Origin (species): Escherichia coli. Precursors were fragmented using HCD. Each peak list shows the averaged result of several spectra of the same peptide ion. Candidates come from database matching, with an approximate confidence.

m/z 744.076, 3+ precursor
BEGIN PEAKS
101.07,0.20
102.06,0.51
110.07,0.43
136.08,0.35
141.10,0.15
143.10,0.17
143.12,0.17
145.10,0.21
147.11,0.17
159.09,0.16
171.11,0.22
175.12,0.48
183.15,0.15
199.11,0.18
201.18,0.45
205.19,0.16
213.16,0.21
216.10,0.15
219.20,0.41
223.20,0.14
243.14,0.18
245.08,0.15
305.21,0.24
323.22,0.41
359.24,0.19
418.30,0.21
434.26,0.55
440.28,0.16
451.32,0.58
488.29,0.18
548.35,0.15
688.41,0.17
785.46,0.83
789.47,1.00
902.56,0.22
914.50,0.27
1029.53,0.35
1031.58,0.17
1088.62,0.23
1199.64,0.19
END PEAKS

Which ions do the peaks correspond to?
102.06  Imm-E
143.12  int GL-CO
171.11  int GL
175.12  y1
199.11  int PT
243.14  int LE
245.08  int DE
305.21  cleaved tag
359.24  y3
434.26  b1
488.29  y4
688.41  y6
785.46  y7
789.47  b4
902.56  b5
914.50  y8
1029.53  y9
1088.62  b7
1199.64  y11

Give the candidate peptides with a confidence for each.
[+304.2054]-ELLEIEGLDEPTVEALR
Chance of being right: 99%

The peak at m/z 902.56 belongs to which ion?
The ion b5 accounts for m/z 902.56: the first 5 residues (ELLEI), charge 1+.

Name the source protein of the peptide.
Transcription termination/antitermination protein NusA (nusA, P0AFF6), residues 391 to 407.

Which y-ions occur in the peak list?
y1, y3, y4, y6, y7, y8, y9 and y11.